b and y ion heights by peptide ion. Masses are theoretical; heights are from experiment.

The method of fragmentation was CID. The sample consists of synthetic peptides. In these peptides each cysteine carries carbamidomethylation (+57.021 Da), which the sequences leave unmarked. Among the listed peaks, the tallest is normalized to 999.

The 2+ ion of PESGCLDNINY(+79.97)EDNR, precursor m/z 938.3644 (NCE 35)
289.162	150	y2
404.189	90	y3
531.187	70	b5
533.231	180	y4
616.733	60	y9(2+)
644.271	100	b6
753.290	30	y11(2+)
759.298	709	b7
776.261	200	y5
781.801	40	y12(2+)
825.317	120	y13(2+)
873.341	350	b8
889.838	879	y14(2+)
890.304	999	y6
986.425	250	b9
1003.388	310	y7
1100.468	210	b10
1117.431	729	y8
1232.458	380	y9
1343.497	90	b11
1345.542	160	y10
1472.540	110	b12
1505.573	30	y11
1562.594	40	y12
1587.567	390	b13
1649.626	90	y13
1701.610	80	b14

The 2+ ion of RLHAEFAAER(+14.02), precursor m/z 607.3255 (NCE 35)
189.135	490	y1
270.192	80	b2
304.169	60	b5(2+)
318.177	60	y2
368.685	40	y6(2+)
377.703	140	b6(2+)
389.214	60	y3
404.203	30	y7(2+)
407.251	150	b3
413.222	200	b7(2+)
448.741	150	b8(2+)
460.251	80	y4
472.733	140	y8(2+)
478.288	719	b4
513.262	170	b9(2+)
529.275	80	y9(2+)
607.331	20	b5
736.362	70	y6
754.399	60	b6
807.400	140	y7
825.437	150	b7
896.474	220	b8
944.458	260	y8
1025.516	999	b9
1057.542	290	y9

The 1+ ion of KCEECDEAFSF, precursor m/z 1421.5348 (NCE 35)
547.218	30	b4
707.249	50	b5
715.293	10	y6
822.276	350	b6
875.324	20	y7
951.318	230	b7
1004.367	110	y8
1022.355	400	b8
1133.409	30	y9
1169.424	999	b9
1256.456	549	b10
1293.440	30	y10

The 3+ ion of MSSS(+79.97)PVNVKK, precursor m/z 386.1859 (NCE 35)
147.113	90	y1
187.642	30	y3(2+)
244.663	120	y4(2+)
275.208	90	y2
294.197	30	y5(2+)
306.112	20	b3
342.724	450	y6(2+)
374.276	420	y3
426.223	10	y7(2+)
469.739	310	y8(2+)
473.110	110	b4
488.319	999	y4
505.722	70	b9(2+)
513.255	669	y9(2+)
570.163	270	b5
587.388	110	y5
669.231	40	b6
684.440	120	y6
783.274	20	b7

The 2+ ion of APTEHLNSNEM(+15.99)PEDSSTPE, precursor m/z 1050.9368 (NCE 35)
346.161	40	y3
520.225	20	y5
536.246	20	b5
635.252	20	y6
649.330	60	b6
733.814	20	b13(2+)
763.373	110	b7
764.294	90	y7
791.328	110	b14(2+)
834.844	120	b15(2+)
850.405	60	b8
851.847	40	y15(2+)
861.347	739	y8
878.360	60	b16(2+)
916.368	10	y16(2+)
928.884	699	b17(2+)
964.448	100	b9
966.892	20	y17(2+)
977.410	40	b18(2+)
1008.383	100	y9
1015.418	30	y18(2+)
1093.491	190	b10
1137.425	30	y10
1240.526	999	b11
1251.468	30	y11
1337.579	20	b12
1338.500	70	y12
1452.543	30	y13
1466.622	100	b13
1565.627	30	y14
1581.649	150	b14
1668.681	50	b15
1755.713	70	b16
1856.760	310	b17

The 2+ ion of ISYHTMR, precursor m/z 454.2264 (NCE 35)
175.119	50	y1
201.123	100	b2
272.637	180	y4(2+)
301.650	50	b5(2+)
306.159	90	y2
354.168	999	y5(2+)
397.684	989	y6(2+)
407.207	380	y3
501.246	110	b4
544.266	470	y4
602.293	40	b5
707.329	490	y5
733.334	40	b6
794.361	310	y6

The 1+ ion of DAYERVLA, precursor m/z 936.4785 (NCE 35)
350.135	10	b3
458.309	80	y4
479.177	10	b4
587.351	10	y5
635.278	100	b5
734.347	40	b6
750.414	40	y6
821.452	999	y7
847.431	100	b7

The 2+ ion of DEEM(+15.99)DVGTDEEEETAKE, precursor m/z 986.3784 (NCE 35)
347.193	30	y3
374.119	50	b3
448.240	90	y4
521.155	50	b4
577.283	80	y5
619.257	10	y11(2+)
636.182	100	b5
706.325	90	y6
735.250	310	b6
792.272	50	b7
799.822	60	y14(2+)
835.368	70	y7
864.344	120	y15(2+)
893.319	70	b8
964.411	50	y8
1008.346	20	b9
1079.438	160	y9
1137.389	30	b10
1180.485	110	y10
1237.507	999	y11
1266.431	40	b11
1336.575	130	y12
1395.474	40	b12
1451.602	90	y13
1524.517	70	b13
1598.637	20	y14
1625.564	30	b14
1696.601	80	b15

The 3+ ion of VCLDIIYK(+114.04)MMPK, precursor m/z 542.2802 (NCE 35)
244.166	480	y2
253.627	30	y4(2+)
260.106	260	b2
373.190	230	b3
374.696	110	y5(2+)
375.206	320	y3
456.228	749	y6(2+)
488.217	150	b4
506.247	430	y4
512.770	180	y7(2+)
560.297	30	b8(2+)
569.312	180	y8(2+)
601.301	470	b5
626.825	170	y9(2+)
683.367	999	y10(2+)
691.337	90	b10(2+)
714.385	400	b6
739.864	160	b11(2+)
748.384	290	y5
763.382	480	y11(2+)
877.449	90	b7
911.448	370	y6
1024.532	30	y7

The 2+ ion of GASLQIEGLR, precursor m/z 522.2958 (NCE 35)
175.119	131	y1
216.098	82	b3
288.203	98	y2
329.182	197	b4
345.224	688	y3
358.208	82	y6(2+)
414.751	147	y7(2+)
457.241	328	b5
458.267	688	y8(2+)
474.267	704	y4
570.325	377	b6
587.351	835	y5
699.367	442	b7
715.410	999	y6
756.389	65	b8
828.494	147	y7
869.473	311	b9
915.526	115	y8

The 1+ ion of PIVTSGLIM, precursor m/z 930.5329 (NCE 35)
310.213	50	b3
411.260	90	b4
498.292	50	b5
520.280	10	y5
555.314	80	b6
621.328	70	y6
668.398	779	b7
720.396	40	y7
781.482	999	b8

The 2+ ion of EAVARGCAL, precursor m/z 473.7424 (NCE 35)
201.087	145	b2
203.139	451	y2
288.650	81	y5(2+)
292.661	81	b6(2+)
300.155	81	b3
324.168	32	y6(2+)
363.170	129	y3
371.193	32	b4
372.677	16	b7(2+)
373.703	338	y7(2+)
408.195	532	b8(2+)
409.221	16	y8(2+)
420.191	258	y4
527.294	113	b5
576.292	419	y5
584.315	16	b6
647.329	999	y6
744.346	113	b7
746.398	242	y7
815.383	129	b8

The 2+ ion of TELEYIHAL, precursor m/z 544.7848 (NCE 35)
203.139	180	y2
231.098	450	b2
340.198	160	y3
344.182	130	b3
429.740	90	y7(2+)
443.719	20	b7(2+)
453.282	140	y4
473.224	140	b4
479.237	400	b8(2+)
494.261	10	y8(2+)
616.345	310	y5
636.288	80	b5
745.388	360	y6
749.372	90	b6
858.472	999	y7
886.430	40	b7
957.468	30	b8